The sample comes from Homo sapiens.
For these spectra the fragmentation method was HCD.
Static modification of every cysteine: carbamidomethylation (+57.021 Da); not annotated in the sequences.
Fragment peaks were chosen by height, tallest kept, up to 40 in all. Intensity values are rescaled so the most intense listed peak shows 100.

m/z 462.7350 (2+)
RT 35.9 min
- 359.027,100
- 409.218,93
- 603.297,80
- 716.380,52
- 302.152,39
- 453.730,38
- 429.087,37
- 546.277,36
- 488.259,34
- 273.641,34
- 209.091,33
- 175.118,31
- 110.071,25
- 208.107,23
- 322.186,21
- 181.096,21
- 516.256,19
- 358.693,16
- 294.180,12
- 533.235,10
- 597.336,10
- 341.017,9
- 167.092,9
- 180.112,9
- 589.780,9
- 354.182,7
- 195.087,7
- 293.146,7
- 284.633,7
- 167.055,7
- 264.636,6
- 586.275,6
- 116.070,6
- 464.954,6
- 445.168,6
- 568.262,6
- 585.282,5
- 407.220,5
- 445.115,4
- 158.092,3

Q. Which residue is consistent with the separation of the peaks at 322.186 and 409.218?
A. The distance between the peaks is 87.032, which fits the residue mass of serine (S), 87.032.

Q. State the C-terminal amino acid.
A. Arginine, i.e. R.

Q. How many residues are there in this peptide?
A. 8 residues long.

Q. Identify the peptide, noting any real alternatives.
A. [-17.0265]-QPLGHSFR [very high]

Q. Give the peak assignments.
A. [(110.071, "imm H"), (158.092, "y1-NH3"), (167.092, "GH-CO internal"), (175.118, "y1"), (181.096, "a2"), (195.087, "GH internal"), (209.091, "b2"), (264.636, "y4-H2O(2+)"), (273.641, "y4(2+)"), (294.180, "a3"), (322.186, "y2"), (358.693, "y6(2+)"), (407.220, "y7(2+)"), (409.218, "y3"), (453.730, "precursor-H2O(2+)"), (488.259, "a5"), (516.256, "b5"), (546.277, "y4"), (585.282, "b6-H2O"), (586.275, "y5-NH3"), (716.380, "y6")]

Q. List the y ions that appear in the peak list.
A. y1, y2, y3, y4, y6 and y7.

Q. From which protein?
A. Serine/threonine-protein kinase ULK4 (ULK4, Q96C45), residues 330 to 337.

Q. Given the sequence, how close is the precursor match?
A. Theory gives m/z 462.7380; the error is then -6.4 ppm.

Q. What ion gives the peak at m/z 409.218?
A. m/z 409.218 represents y3, namely the last 3 residues (SFR), charge 1+.